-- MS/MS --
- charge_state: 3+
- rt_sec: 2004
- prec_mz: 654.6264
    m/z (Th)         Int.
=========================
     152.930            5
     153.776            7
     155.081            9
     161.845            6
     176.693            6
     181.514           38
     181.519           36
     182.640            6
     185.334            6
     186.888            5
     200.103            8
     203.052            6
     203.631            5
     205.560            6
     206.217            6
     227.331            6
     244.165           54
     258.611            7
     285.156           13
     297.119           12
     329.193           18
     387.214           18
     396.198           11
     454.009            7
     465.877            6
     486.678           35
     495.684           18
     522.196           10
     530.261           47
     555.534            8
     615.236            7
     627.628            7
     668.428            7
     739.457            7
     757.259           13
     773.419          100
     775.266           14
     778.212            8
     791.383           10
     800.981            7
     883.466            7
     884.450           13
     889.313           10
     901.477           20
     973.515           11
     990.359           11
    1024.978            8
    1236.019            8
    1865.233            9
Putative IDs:
  QANEGDC(+57.02)NTAQPGIFDPK: 90%
PTMs: carbamidomethylation on C7
Precursor mass error: -0.6 ppm
From protein: Uncharacterized protein (CHLRE_02g118850v5, A8JGS4)
Protein positions: 36-53
Organism: Chlamydomonas reinhardtii
Measured neutral mass: 1960.857 Da
Peak identities:
244.17,y2
773.42,y7
387.21,y7^2
901.48,y8
200.10,b2
615.24,b6
775.27,b7
889.31,b8
990.36,b9
883.47,y8-18
884.45,y8-17
297.12,b3-17
757.26,b7-18
155.08,internal PG
530.26,internal PGIFD

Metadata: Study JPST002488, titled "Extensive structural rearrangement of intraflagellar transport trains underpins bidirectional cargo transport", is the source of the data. The analysed material came from Chlamydomonas reinhardtii. Experimental condition: strain: CC-4422 (dhc1b-3, mt+); genotype: dhc1b-3 temperature-sensitive dynein-2 heavy chain mutant; material: cilia; treatment: 34 °C for 10 hours, in situ DSSO cross-linking; medium: Tris-acetate-phosphate (TAP); extract: DSSO cross-linked peptides, size exclusion chromatography fraction; fraction: SEC C4. The peptides result from digestion with trypsin. Tandem mass spectra were obtained on Orbitrap Eclipse.